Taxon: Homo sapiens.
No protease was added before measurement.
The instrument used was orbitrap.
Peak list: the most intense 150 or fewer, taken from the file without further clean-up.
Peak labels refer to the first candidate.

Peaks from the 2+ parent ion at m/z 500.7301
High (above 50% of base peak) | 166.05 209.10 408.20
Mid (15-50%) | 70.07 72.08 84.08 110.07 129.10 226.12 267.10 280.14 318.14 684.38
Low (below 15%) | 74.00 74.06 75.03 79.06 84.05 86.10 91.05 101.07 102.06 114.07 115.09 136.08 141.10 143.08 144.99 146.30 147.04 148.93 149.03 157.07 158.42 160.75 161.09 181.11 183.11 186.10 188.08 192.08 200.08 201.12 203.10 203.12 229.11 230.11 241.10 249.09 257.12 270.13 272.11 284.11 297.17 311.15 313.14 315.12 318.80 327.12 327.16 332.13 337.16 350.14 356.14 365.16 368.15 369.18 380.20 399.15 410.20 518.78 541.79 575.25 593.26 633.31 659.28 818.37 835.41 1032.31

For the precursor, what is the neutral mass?
999.446 Da = 2 × (m/z − 1.00728).

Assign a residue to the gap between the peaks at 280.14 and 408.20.
The peaks are 128.06 apart, matching glutamine (Q) with residue mass 128.06.

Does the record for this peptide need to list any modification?
Modified: yes (oxidation on M9).

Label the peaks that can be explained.
166.05 y1 +M[+15.9949]
267.10 y2 +T
368.15 y3 +T
593.26 y5 +PQ
209.10 b2 +AH
280.14 b3 +A
408.20 b4 +Q
633.31 b6 +PQ
835.41 b8 +TT
102.06 y1-64
203.10 y2-64
249.09 y2-18
350.14 y3-18
575.25 y5-18
181.11 a2
380.20 a4
226.12 int QP
337.16 int HAQ
70.07 imm P
74.06 imm T
84.05 imm Q-17
101.07 imm Q
110.07 imm H

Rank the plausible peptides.
AHAQPQTTM[+15.9949]
P(correct): 0.99

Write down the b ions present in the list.
b2, b3, b4, b6 and b8.

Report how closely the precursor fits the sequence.
Calculated m/z 500.7295 implies an error of +1.3 ppm.